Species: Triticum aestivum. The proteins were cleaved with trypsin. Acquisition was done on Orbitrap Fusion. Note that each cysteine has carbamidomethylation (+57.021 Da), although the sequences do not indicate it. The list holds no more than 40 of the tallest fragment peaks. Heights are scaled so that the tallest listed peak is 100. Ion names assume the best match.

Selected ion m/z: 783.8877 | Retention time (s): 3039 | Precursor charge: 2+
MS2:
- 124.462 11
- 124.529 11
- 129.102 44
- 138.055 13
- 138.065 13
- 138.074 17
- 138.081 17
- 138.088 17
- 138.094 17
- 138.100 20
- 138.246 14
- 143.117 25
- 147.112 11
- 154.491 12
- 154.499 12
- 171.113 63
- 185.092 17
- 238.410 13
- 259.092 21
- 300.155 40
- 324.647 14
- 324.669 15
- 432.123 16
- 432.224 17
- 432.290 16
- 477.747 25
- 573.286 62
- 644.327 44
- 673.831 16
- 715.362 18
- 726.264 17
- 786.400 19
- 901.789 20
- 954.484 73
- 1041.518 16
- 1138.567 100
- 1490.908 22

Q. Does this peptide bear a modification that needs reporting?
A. No, none.

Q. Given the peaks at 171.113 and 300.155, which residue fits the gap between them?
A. Taking the difference yields 129.042, in agreement with glutamate (E), residue mass 129.043.

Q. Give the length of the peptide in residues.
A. The peptide has 16 residues.

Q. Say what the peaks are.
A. 129.102 [y(1)-H2O], 143.117 [a(2)], 147.112 [y(1)], 171.113 [b(2)], 185.092 [internal PS], 259.092 [internal EE], 300.155 [b(3)], 477.747 [y(10)++], 573.286 [y(5)], 644.327 [y(6)], 715.362 [y(7)], 786.400 [y(8)], 954.484 [y(10)], 1041.518 [y(11)], 1138.567 [y(12)]

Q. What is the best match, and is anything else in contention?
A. AVEEPSPAAAAPAEEK, probability 0.99